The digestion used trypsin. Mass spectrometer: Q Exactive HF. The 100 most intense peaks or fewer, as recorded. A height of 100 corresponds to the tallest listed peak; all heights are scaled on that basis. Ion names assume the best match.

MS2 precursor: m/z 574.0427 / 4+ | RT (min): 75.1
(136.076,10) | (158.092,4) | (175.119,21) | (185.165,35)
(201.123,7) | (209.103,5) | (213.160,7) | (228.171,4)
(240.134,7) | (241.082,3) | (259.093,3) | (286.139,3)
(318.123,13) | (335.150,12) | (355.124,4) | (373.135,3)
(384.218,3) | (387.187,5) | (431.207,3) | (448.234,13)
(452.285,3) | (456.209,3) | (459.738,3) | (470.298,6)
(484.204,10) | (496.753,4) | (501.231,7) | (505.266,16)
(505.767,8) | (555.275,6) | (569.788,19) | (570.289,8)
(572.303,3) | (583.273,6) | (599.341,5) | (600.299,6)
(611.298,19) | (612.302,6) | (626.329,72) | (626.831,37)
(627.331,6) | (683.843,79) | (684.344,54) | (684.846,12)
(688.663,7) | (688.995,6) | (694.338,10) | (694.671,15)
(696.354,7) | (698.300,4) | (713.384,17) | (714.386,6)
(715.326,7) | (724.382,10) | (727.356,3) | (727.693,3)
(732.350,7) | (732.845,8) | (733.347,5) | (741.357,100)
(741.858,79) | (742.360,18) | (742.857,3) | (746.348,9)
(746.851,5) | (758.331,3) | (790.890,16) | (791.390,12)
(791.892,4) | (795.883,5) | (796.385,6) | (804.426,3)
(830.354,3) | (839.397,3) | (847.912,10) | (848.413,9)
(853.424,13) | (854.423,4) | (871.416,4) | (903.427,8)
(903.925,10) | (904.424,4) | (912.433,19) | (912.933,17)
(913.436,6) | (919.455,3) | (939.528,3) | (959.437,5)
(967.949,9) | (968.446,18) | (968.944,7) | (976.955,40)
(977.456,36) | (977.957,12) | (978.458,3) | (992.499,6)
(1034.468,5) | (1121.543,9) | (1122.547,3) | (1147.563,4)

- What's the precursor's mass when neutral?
  2292.142 Da [(m/z − 1.00728) × 4].

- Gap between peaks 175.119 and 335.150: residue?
  Here the gap is 160.031, a match for cysteine (C) with carbamidomethylation with its residue mass of 160.031.

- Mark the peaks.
  y11²⁺: 741.357
y10²⁺: 683.843
y11²⁺+i: 741.858
y9²⁺: 626.329
y10²⁺+i: 684.344
y15²⁺: 976.955
y9²⁺+i: 626.831
y15²⁺+i: 977.456
a2: 185.165
y1: 175.119
y8²⁺: 569.788
y14²⁺: 912.433
y4: 611.298
y11²⁺+2i: 742.360
y15-NH3²⁺: 968.446
b6: 713.384
y14²⁺+i: 912.933
y12²⁺: 790.890
y7²⁺: 505.266
y16³⁺+i: 694.671
y3: 448.234
y6: 853.424
y2-NH3: 318.123
y15²⁺+2i: 977.957
y2: 335.150
y10²⁺+2i: 684.846
y12²⁺+i: 791.390
y14-NH3²⁺: 903.925
y13²⁺: 847.912
immonium Y: 136.076
y16³⁺: 694.338
y5: 724.382
y8-NH3: 1121.543
y15-H2O²⁺: 967.949
y13²⁺+i: 848.413
y14-H2O²⁺: 903.427
y7²⁺+i: 505.767
y11-NH3²⁺: 732.845
y8²⁺+i: 570.289
b2: 213.160
KEEN internal: 501.231
y11-H2O²⁺: 732.350
y15-NH3²⁺+i: 968.944
b6-NH3: 696.354
y14²⁺+2i: 913.436
y7-NH3: 992.499
b4: 470.298
y9²⁺+2i: 627.331
y4+i: 612.302
b6+i: 714.386
KEE internal: 387.187
b5: 599.341
y11-NH3²⁺+i: 733.347
VK internal: 228.171
EEN-H2O internal: 355.124
y1-NH3: 158.092
y14-NH3²⁺+i: 904.424
y12²⁺+2i: 791.892
y7-NH3²⁺: 496.753
y6+i: 854.423
y11²⁺+3i: 742.857
b4-H2O: 452.285
EE internal: 259.093
y3-NH3: 431.207
y8-NH3+i: 1122.547
EEN internal: 373.135
y17³⁺+i: 727.693
y13-NH3²⁺: 839.397
EE-H2O internal: 241.082
y15²⁺+3i: 978.458
y17³⁺: 727.356

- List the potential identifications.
  IVKEENVDDIERELYIC(cam)R
Probability: 0.99
Alternatives: nothing close

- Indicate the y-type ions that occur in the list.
  y1, y2, y3, y4, y5, y6, y7, y8, y9, y10, y11, y12, y13, y14, y15, y16 and y17.

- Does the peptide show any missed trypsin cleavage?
  2 in total, after K3 and R12.

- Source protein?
  glutamate synthase (ferredoxin) (KK1_032080, A0A151RUY7), residues 235 to 252.